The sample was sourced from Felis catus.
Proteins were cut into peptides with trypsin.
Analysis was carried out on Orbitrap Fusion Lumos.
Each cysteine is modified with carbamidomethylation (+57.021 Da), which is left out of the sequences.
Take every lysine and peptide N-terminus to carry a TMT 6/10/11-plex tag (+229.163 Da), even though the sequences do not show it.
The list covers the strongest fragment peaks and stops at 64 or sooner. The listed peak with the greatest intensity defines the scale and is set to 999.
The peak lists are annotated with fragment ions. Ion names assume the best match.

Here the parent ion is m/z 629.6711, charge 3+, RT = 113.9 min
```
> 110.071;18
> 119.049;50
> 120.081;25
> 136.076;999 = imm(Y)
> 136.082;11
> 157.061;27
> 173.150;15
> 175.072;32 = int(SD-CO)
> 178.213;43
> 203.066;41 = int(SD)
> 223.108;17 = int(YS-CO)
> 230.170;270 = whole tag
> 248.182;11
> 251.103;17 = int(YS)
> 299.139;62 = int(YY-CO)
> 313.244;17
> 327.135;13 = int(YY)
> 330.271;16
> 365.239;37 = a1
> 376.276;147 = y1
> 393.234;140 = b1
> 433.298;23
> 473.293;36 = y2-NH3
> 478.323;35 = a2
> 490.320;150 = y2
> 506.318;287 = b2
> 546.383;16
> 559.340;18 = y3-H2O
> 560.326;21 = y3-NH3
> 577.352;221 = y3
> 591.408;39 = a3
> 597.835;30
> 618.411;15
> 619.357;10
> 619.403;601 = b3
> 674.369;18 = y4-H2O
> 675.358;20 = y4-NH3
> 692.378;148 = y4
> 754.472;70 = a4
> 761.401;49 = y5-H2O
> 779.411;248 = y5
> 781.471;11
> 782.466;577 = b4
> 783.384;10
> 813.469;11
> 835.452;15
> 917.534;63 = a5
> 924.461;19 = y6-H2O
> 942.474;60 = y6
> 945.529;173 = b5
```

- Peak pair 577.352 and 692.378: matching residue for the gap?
  Between the peaks lies a gap of 115.026, matching aspartate (D), for which the residue mass is 115.027.

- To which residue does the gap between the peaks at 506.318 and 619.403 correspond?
  The observed gap, 113.085, agrees with the residue mass of leucine or isoleucine (L/I), 113.084.

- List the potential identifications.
  YLLYYYSDSNK, confident, 99%

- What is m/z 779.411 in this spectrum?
  That's y5 at m/z 779.411, in other words the last 5 residues (SDSNK), charge 1+.

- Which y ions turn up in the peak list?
  y1, y2, y3, y4, y5 and y6.

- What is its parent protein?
  Ig-like domain-containing protein (A0ABI7XQX2), residues 48 to 58 (other genes whose proteins hold it: 1).